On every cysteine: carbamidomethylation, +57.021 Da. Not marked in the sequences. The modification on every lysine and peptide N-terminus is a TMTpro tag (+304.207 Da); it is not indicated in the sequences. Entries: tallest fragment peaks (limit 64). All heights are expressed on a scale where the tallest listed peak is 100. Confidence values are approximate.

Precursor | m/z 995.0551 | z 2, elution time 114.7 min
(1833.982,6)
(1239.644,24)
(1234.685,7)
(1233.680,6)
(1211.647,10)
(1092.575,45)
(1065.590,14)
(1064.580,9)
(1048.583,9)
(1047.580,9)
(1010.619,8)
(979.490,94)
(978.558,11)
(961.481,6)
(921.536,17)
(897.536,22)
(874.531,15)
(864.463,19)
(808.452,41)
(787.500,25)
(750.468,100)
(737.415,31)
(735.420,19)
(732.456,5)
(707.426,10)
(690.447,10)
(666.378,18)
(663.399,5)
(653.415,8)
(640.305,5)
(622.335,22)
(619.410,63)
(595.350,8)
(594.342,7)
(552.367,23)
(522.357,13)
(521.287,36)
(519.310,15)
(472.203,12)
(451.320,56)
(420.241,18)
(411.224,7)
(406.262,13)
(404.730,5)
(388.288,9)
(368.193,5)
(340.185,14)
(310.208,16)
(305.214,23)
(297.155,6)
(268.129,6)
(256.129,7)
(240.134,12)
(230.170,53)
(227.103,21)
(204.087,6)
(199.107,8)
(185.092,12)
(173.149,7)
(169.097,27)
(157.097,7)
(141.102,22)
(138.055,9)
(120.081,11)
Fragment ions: y1 = 451.32; y2 = 552.37; y3 = 653.42; y4 = 750.47; y5 = 897.54; y6 = 1010.62; b1 = 406.26; b2 = 521.29; b3 = 622.34; b4 = 735.42; b5 = 864.46; b6 = 979.49; b7 = 1092.58; b8 = 1239.64; y4-H2O = 732.46; b6-H2O = 961.48; a3 = 594.34; a4 = 707.43; a7 = 1064.58; a8 = 1211.65; PT internal = 199.11; imm. F = 120.08; cleaved tag = 305.21
Best candidate: TDTLEDLFPTTK, probability 99%
Modifications: only the fixed ones
Error: -0.3 ppm
Backbone bonds with an ion: 11 of 11
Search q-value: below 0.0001
From protein: X-ray repair cross-complementing protein 5 (XRCC5, P13010)
Position in protein: 470-481
Organism: Homo sapiens

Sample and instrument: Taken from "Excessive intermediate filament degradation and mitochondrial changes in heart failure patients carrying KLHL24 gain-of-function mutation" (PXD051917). The sample originates from Homo sapiens. Proteolysis: trypsin. Fragmentation by HCD; spectra measured on Orbitrap Exploris 480.